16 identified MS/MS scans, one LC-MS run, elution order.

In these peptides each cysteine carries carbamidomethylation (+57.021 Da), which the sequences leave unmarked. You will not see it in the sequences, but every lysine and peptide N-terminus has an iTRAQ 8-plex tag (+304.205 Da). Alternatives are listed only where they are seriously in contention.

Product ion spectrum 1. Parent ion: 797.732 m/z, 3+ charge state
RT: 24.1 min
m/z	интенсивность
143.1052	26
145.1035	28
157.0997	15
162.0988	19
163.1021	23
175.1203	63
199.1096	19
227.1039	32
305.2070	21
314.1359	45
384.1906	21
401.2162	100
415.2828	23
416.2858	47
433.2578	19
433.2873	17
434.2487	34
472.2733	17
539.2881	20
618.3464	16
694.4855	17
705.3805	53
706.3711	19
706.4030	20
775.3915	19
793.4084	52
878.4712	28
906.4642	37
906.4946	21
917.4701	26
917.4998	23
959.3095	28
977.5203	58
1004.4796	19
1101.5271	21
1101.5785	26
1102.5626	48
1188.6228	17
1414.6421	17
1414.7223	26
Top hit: QSGESLAPESPSPDSSAVSVR (90%)
Mods: only the fixed ones; Share of listed intensity explained: 31%; Bond coverage: 8 of 20; Protein: Tankyrase 1-binding protein C-terminal domain-containing protein (KIAA1671, A0ABI7YEQ3); Residues whose order the peaks leave open: Q1-E4, P8-S12, P13-D14, S16-V20
Ions assigned:
175.1203: y1
618.3464: y6
705.3805: y7
917.4701: y9
706.3711: b4
793.4084: b5
906.4946: b6
977.5203: b7
775.3915: b5-18
314.1359: internal PES

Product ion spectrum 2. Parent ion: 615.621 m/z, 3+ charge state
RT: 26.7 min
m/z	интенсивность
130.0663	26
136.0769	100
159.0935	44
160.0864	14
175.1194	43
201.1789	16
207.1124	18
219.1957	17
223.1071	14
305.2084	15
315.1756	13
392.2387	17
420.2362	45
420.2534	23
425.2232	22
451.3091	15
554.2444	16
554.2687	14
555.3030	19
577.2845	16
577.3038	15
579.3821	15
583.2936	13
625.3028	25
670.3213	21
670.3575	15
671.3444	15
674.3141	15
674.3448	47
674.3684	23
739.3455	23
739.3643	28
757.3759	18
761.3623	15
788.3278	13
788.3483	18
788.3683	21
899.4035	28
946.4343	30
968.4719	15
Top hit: SYDSAASAYAESYR (99%)
Mods: only the fixed ones; Share of listed intensity explained: 34%; Bond coverage: 7 of 13; Protein: Sec16 Sec23-binding domain-containing protein (SEC16A, A0ABI8A5B2); Residues whose order the peaks leave open: D3-S4, S7-A8, A10-Y13
Ions assigned:
175.1194: y1
625.3028: y5
788.3483: y6
946.4343: y8
392.2387: b1
555.3030: b2
757.3759: b4
739.3643: b4-18
968.4719: b7-18
136.0769: Imm-Y

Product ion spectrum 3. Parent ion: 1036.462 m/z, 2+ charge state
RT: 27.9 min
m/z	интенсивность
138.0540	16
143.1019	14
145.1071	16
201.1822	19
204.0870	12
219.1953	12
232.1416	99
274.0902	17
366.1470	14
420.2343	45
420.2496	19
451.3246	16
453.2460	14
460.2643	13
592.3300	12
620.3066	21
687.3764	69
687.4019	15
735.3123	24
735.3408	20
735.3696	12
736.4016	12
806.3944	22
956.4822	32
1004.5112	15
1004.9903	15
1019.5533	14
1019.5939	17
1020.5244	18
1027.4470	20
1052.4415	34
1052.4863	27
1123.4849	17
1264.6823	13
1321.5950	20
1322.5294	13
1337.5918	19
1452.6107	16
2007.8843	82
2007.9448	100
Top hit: DAEDAMDAM[Oxidation]DGAVLDGR (99%)
Mods: oxidation on M9; Share of listed intensity explained: 40%; Bond coverage: 8 of 16; Protein: Serine/arginine-rich splicing factor 2 (SRSF2, A0ABI7Z0P2); Residues whose order the peaks leave open: A2-E3, M6-D7, M9-D10, G11-D15, G16-R17
Ions assigned:
232.1416: y2
687.3764: y7
1337.5918: y13
1452.6107: y14
420.2343: b1
735.3408: b4
806.3944: b5
1052.4415: b7
1123.4849: b8
956.4822: y10-64
592.3300: a3
1027.4470: p-18(2+)

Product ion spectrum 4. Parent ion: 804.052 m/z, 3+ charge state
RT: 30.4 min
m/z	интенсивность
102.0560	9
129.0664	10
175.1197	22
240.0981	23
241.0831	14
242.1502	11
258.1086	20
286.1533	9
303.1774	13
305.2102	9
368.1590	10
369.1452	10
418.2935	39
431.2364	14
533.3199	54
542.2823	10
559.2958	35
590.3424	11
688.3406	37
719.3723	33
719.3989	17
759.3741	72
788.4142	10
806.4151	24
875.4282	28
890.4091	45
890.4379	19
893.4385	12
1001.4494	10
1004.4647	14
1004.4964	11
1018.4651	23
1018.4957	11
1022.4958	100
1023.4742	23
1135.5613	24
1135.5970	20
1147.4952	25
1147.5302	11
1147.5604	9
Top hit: LDGESSELQEQMAEQQQR (99%)
Mods: only the fixed ones; Share of listed intensity explained: 77%; Bond coverage: 17 of 17; Protein: Myosin heavy chain 14 (MYH14, A0ABI8A7B1); Residues whose order the peaks leave open: none
Ions assigned:
175.1197: y1
303.1774: y2
431.2364: y3
559.2958: y4
688.3406: y5
759.3741: y6
890.4091: y7
1018.4651: y8
1147.5302: y9
418.2935: b1
533.3199: b2
590.3424: b3
719.3989: b4
806.4151: b5
893.4385: b6
1022.4958: b7
1135.5613: b8
286.1533: y2-17
1001.4494: y8-17
788.4142: b5-18
875.4282: b6-18
1004.4964: b7-18
240.0981: internal QE-18
242.1502: internal LQ
258.1086: internal QE
102.0560: Imm-E
305.2102: whole tag

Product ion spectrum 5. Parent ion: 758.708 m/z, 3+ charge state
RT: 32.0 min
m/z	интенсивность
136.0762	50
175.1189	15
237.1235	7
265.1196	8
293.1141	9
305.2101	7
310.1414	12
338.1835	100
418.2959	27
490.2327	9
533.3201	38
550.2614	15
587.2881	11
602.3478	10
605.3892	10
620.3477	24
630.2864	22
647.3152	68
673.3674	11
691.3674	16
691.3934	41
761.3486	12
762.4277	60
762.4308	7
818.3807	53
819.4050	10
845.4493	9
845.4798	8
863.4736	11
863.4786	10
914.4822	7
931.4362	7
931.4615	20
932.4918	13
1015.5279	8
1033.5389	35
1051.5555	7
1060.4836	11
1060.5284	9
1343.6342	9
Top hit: IDSAATSTYEIGNPPDYR (99%)
Mods: only the fixed ones; Share of listed intensity explained: 75%; Bond coverage: 14 of 17; Residues whose order the peaks leave open: S7-T8, Y9-E10, P15-D16
Ions assigned:
175.1189: y1
338.1835: y2
550.2614: y4
647.3152: y5
761.3486: y6
818.3807: y7
931.4615: y8
418.2959: b1
533.3201: b2
620.3477: b3
691.3934: b4
762.4308: b5
863.4786: b6
1051.5555: b8
630.2864: y5-17
602.3478: b3-18
932.4918: b7-18
1033.5389: b8-18
237.1235: internal TY-28
265.1196: internal TY
293.1141: internal YE
310.1414: internal PPD
136.0762: Imm-Y
305.2101: whole tag

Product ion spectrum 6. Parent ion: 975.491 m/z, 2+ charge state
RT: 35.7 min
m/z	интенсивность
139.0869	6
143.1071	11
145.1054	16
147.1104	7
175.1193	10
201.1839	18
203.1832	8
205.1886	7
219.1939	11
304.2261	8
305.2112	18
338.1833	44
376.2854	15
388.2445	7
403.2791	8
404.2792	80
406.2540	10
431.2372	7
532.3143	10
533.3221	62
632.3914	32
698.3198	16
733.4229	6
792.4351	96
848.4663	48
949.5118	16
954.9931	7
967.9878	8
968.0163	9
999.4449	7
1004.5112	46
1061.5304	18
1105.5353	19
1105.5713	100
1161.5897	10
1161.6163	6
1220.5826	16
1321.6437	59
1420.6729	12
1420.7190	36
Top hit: TLSTMIVSDTSGDYR (90%)
Mods: only the fixed ones; Share of listed intensity explained: 11%; Bond coverage: 5 of 14; Protein: Annexin (PPP3CB, A0ABI7ZKJ9); Residues whose order the peaks leave open: L2-I6, V7-D9, T10-D13
Ions assigned:
175.1193: y1
338.1833: y2
698.3198: y6
999.4449: y9
406.2540: b1
305.2112: whole tag

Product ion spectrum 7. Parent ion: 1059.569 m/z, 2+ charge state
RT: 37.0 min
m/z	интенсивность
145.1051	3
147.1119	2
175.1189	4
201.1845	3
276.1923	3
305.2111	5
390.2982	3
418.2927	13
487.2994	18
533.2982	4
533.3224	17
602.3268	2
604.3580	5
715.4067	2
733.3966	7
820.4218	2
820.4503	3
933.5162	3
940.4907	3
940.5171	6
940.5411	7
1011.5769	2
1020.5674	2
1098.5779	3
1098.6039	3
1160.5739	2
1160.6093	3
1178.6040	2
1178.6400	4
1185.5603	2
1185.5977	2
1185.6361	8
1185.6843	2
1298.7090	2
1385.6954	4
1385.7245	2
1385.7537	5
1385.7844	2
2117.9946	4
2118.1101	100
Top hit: IDAESLSSAPQLDQALR (99%)
Mods: only the fixed ones; Share of listed intensity explained: 41%; Bond coverage: 13 of 16; Protein: RRM domain-containing protein (ESRP1, A0ABI7ZPI2); Residues whose order the peaks leave open: P10-Q11, Q14-L16
Ions assigned:
175.1189: y1
487.2994: y4
602.3268: y5
715.4067: y6
940.5171: y8
1011.5769: y9
1098.5779: y10
1185.6361: y11
1298.7090: y12
1385.7245: y13
418.2927: b1
533.3224: b2
604.3580: b3
733.3966: b4
820.4218: b5
933.5162: b6
1020.5674: b7
1178.6040: b9
1160.6093: b9-18
390.2982: a1
305.2111: whole tag

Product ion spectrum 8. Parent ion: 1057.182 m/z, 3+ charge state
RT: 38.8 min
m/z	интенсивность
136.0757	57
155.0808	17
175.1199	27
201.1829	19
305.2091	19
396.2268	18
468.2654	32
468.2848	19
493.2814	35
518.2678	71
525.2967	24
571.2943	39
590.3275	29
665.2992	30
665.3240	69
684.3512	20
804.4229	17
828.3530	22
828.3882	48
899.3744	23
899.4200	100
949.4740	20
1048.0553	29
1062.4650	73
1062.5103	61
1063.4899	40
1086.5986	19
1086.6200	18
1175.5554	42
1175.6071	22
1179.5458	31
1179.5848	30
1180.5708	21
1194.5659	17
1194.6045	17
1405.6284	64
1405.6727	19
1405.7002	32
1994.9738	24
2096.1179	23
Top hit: GGMDYAYIPPPGLQPEPGYGYAPNQGR (90%)
Mods: only the fixed ones; Share of listed intensity explained: 43%; Bond coverage: 9 of 26; Protein: LIM zinc-binding domain-containing protein (LPP, A0ABI8AAJ6); Residues whose order the peaks leave open: G1-D4, Y7-I8, P10-Q14, P15-E16, P17-A22, P23-G26
Ions assigned:
175.1199: y1
571.2943: y5
1179.5458: y11
1405.6284: y13
949.4740: y18(2+)
1994.9738: y19
665.3240: b4
828.3882: b5
899.4200: b6
1175.5554: b8
396.2268: internal PGLQ
590.3275: internal PPPGLQ
136.0757: Imm-Y

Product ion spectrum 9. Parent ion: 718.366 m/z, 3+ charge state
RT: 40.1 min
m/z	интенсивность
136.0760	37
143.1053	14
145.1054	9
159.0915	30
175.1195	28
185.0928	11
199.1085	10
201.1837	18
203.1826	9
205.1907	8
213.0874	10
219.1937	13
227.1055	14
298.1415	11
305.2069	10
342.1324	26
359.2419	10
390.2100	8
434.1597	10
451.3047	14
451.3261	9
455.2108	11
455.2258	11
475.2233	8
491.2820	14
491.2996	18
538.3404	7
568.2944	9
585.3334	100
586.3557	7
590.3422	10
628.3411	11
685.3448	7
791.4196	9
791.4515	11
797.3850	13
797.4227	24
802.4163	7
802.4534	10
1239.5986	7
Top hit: WVSNYTDSVPDPEALR (90%)
Mods: only the fixed ones; Share of listed intensity explained: 59%; Bond coverage: 6 of 15; Protein: RRM domain-containing protein (RRP7A, A0ABI7YLQ0); Residues whose order the peaks leave open: V2-N4, Y5-V9, P10-D11, P12-E13, A14-L15
Ions assigned:
175.1195: y1
359.2419: y3
585.3334: y5
797.4227: y7
491.2996: b1
791.4196: b4
390.2100: y7-18(2+)
1239.5986: b8-18
185.0928: internal PD-28
199.1085: internal PE-28
213.0874: internal PD
227.1055: internal PE
298.1415: internal PEA
342.1324: internal DPE
136.0760: Imm-Y
159.0915: Imm-W

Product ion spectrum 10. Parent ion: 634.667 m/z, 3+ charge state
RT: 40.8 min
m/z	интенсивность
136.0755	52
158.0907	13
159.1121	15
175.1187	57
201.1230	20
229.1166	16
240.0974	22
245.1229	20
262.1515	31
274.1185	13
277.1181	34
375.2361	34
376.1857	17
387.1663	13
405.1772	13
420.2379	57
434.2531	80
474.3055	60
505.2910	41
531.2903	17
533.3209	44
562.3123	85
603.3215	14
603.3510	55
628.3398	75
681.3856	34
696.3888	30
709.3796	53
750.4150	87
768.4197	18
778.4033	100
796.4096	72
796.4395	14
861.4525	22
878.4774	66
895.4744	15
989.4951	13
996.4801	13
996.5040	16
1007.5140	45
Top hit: EAGFSVEQFEVISR (99%)
Mods: only the fixed ones; Share of listed intensity explained: 75%; Bond coverage: 13 of 13; Protein: Nicotinamide N-methyltransferase (NNMT, A0ABI7ZDY4); Residues whose order the peaks leave open: none
Ions assigned:
175.1187: y1
262.1515: y2
375.2361: y3
474.3055: y4
603.3510: y5
750.4150: y6
878.4774: y7
1007.5140: y8
434.2531: b1
505.2910: b2
562.3123: b3
709.3796: b4
796.4096: b5
895.4744: b6
158.0907: y1-17
245.1229: y2-17
861.4525: y7-17
989.4951: y8-18
778.4033: b5-18
681.3856: a4
768.4197: a5
201.1230: internal IS
229.1166: internal VE
277.1181: internal FE
376.1857: internal FEV
387.1663: internal EQF-18
405.1772: internal EQF

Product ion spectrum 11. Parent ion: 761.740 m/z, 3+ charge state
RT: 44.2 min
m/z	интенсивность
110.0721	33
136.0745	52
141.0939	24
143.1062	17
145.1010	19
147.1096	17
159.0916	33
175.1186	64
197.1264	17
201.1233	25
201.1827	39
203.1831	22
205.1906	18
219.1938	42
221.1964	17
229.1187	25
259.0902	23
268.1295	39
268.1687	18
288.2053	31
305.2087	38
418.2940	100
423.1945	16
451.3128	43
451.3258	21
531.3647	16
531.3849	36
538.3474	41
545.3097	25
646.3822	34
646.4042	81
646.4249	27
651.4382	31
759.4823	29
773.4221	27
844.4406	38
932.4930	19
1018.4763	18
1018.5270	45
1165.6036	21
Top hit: IIDITGGGSFSSAEVQELR (99%)
Mods: only the fixed ones; Share of listed intensity explained: 39%; Bond coverage: 11 of 18; Protein: phosphorylase kinase (PHKG1, A0ABI7XLR0); Residues whose order the peaks leave open: T5-S9, E14-V15, Q16-E17
Ions assigned:
175.1186: y1
288.2053: y2
545.3097: y4
773.4221: y6
844.4406: y7
1018.5270: y9
1165.6036: y10
418.2940: b1
531.3849: b2
646.4042: b3
759.4823: b4

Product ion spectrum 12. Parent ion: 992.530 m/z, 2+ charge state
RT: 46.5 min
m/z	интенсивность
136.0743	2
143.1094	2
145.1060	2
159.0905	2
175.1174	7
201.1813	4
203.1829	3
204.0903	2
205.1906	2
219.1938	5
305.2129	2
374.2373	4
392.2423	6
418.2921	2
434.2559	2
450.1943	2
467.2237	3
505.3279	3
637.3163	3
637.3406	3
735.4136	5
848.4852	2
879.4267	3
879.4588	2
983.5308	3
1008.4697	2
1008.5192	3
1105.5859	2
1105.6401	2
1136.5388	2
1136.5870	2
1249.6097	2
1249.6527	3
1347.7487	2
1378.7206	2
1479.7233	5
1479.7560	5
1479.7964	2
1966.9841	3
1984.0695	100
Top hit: SLTELQELEAVYER (99%)
Mods: only the fixed ones; Share of listed intensity explained: 26%; Bond coverage: 9 of 13; Protein: Conserved oligomeric Golgi complex subunit 4 (COG4, A0ABI7WAH7); Residues whose order the peaks leave open: T3-E4, L8-E9, A10-V11, Y12-E13
Ions assigned:
175.1174: y1
467.2237: y3
637.3406: y5
879.4588: y7
1008.5192: y8
1136.5388: y9
1249.6527: y10
1479.7233: y12
392.2423: b1
505.3279: b2
735.4136: b4
1105.5859: b7
1347.7487: b9
450.1943: y3-17
983.5308: p-18(2+)
136.0743: Imm-Y
305.2129: whole tag

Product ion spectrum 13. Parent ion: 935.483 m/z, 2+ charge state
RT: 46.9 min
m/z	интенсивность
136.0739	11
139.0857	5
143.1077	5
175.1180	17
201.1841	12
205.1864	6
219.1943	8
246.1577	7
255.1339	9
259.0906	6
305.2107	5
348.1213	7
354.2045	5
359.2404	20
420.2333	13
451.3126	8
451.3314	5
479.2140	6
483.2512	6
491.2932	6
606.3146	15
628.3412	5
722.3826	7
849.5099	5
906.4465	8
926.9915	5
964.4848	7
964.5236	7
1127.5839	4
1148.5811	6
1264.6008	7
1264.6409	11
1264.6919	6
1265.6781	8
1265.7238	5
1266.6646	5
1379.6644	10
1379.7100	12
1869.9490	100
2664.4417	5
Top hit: WDSNVIETFDIAR (99%)
Mods: only the fixed ones; Share of listed intensity explained: 54%; Bond coverage: 7 of 12; Protein: START domain-containing protein (STARD10, A0ABI7ZHJ0); Residues whose order the peaks leave open: S3-V5, I6-E7, T8-D10
Ions assigned:
175.1180: y1
246.1577: y2
359.2404: y3
722.3826: y6
964.5236: y8
1264.6409: y11
1379.6644: y12
491.2932: b1
606.3146: b2
906.4465: b5
1148.5811: b7
1869.9490: p
305.2107: whole tag

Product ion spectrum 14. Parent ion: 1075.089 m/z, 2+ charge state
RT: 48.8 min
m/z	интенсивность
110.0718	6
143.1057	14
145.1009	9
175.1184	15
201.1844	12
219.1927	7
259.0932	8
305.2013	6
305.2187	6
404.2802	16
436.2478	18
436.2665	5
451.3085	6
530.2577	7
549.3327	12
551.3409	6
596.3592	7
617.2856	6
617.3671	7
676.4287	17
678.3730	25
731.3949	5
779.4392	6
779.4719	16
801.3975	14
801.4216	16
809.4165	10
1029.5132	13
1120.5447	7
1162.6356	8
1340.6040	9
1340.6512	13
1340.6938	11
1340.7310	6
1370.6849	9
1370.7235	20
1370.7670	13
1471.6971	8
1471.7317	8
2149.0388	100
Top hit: VFLDPNILSDDGTVALR (90%)
Mods: only the fixed ones; Share of listed intensity explained: 18%; Bond coverage: 5 of 16; Protein: Prolyl endopeptidase (PREP, A0ABI7VX42); Residues whose order the peaks leave open: L3-D4, P5-D10, D11-L16
Ions assigned:
175.1184: y1
731.3949: y7
1370.7235: y13
404.2802: b1
551.3409: b2
779.4719: b4
1029.5132: y10-17

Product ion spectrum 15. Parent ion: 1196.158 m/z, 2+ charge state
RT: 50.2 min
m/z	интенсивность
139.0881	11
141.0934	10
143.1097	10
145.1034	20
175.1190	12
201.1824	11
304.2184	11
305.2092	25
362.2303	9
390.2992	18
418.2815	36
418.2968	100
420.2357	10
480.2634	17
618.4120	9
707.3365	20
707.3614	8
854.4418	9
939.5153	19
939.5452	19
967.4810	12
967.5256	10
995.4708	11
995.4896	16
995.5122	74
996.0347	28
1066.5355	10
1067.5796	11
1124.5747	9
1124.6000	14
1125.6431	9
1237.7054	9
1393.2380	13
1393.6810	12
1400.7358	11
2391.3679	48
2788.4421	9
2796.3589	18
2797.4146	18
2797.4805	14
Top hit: IPFTDIYIGGAPPEILQSR (90%)
Mods: only the fixed ones; Share of listed intensity explained: 29%; Bond coverage: 7 of 18; Protein: Laminin subunit alpha 4 (LAMA4, A0ABI7VX17); Residues whose order the peaks leave open: P2-I6, G10-A11, P12-S18
Ions assigned:
175.1190: y1
939.5153: y8
1067.5796: y10
1124.6000: y11
1237.7054: y12
1400.7358: y13
418.2968: b1
390.2992: a1
305.2092: whole tag

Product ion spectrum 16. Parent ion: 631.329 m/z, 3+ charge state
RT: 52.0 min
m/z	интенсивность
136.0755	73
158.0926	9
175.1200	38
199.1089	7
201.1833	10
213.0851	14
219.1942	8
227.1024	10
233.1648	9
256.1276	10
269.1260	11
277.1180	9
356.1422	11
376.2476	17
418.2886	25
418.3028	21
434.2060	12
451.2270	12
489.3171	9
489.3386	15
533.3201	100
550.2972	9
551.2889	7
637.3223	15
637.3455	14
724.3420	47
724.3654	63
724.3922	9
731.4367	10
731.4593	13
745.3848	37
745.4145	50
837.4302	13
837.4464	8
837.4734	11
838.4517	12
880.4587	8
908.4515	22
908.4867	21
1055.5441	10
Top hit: LDPDYFISSVFER (99%)
Mods: only the fixed ones; Share of listed intensity explained: 57%; Bond coverage: 10 of 12; Protein: E3 ubiquitin-protein ligase (UBR3, A0ABI7ZN83); Residues whose order the peaks leave open: P3-D4, F11-E12
Ions assigned:
175.1200: y1
451.2270: y3
550.2972: y4
637.3223: y5
724.3654: y6
837.4464: y7
418.3028: b1
533.3201: b2
745.4145: b4
908.4515: b5
1055.5441: b6
158.0926: y1-17
434.2060: y3-17
213.0851: internal DP
277.1180: internal FE
136.0755: Imm-Y

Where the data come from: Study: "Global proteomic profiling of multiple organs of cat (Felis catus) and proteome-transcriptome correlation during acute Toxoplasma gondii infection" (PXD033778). The analysed material came from Felis catus. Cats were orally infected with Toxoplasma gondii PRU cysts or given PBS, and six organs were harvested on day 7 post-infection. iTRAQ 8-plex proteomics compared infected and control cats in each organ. Proteins were digested with trypsin. What were the spectra measured on? TripleTOF 5600.